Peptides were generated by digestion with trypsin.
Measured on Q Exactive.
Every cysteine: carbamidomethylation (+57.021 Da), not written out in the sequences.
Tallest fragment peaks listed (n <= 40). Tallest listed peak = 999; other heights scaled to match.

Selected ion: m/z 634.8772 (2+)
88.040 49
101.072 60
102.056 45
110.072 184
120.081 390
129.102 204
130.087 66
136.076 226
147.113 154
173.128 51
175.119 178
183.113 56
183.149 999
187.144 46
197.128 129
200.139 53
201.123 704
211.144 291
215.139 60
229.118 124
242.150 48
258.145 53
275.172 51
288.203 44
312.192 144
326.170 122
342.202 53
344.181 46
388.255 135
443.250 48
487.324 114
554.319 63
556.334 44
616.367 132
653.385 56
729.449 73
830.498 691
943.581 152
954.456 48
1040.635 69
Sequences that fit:
#1 DLPITLEVLQK: firm
Modifications: none
Chemical formula: C58H101N13O18
Monoisotopic mass: 1267.7388 Da
Cleavages seen: 9 of 10
Measured neutral mass: 1267.740 Da
Order not shown by the fragments: D1-L2
Annotated peaks: 88.040 -> a1 | 101.072 -> immonium Q | 102.056 -> immonium E | 129.102 -> y1-H2O | 130.087 -> y1-NH3 | 147.113 -> y1 | 183.149 -> int. LP-CO | 187.144 -> int. IT-CO | 197.128 -> int. IT-H2O | 201.123 -> a2 | 211.144 -> int. LP | 215.139 -> int. IT | 229.118 -> b2 | 242.150 -> int. LQ | 258.145 -> y2-NH3 | 275.172 -> y2 | 312.192 -> int. PIT | 326.170 -> b3 | 342.202 -> int. LEV | 344.181 -> int. TLE | 388.255 -> y3 | 443.250 -> int. TLEV | 487.324 -> y4 | 554.319 -> int. PITLE | 616.367 -> y5 | 653.385 -> b6 | 729.449 -> y6 | 830.498 -> y7 | 943.581 -> y8 | 1040.635 -> y9